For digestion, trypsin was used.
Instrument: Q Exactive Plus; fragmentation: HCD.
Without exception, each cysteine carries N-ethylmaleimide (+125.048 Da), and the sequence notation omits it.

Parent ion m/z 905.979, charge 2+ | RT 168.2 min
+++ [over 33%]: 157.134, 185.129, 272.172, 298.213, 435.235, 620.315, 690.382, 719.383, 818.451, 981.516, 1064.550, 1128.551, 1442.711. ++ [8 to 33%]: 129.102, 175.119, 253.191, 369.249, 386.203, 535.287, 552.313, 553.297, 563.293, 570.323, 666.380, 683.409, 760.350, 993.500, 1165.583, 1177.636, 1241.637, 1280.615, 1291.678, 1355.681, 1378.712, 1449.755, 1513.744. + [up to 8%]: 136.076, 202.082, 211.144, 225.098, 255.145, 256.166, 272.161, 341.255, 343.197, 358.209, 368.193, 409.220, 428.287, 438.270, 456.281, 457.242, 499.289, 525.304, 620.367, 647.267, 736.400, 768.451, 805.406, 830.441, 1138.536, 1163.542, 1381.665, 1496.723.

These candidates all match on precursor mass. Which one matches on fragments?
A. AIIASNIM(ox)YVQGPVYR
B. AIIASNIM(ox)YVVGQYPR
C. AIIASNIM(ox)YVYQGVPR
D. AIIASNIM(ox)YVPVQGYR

B fits best. Matched b and y ion counts: 17 for A, 21 for B, 18 for C and 17 for D.

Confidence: 0.99
Matched peaks:
  136.076 immonium Y
  157.134 a2
  175.119 y1
  185.129 b2
  202.082 internal SN
  255.145 y2-17
  256.166 internal VVG
  272.161 internal IAS
  272.172 y2
  298.213 b3
  341.255 a4
  369.249 b4
  386.203 internal IASN
  428.287 a5
  435.235 y3
  438.270 b5-18
  456.281 b5
  552.313 b6-18
  553.297 b6-17
  563.293 y4
  570.323 b6
  620.315 y5
  666.380 b7-17
  683.409 b7
  719.383 y6
  805.406 y14-17(2+)
  818.451 y7
  830.441 b8
  981.516 y8
  993.500 b9
  1064.550 y9-64
  1128.551 y9
  1177.636 y10-64
  1241.637 y10
  1291.678 y11-64
  1355.681 y11
  1378.712 y12-64
  1442.711 y12
  1449.755 y13-64
  1496.723 y13-17
  1513.744 y13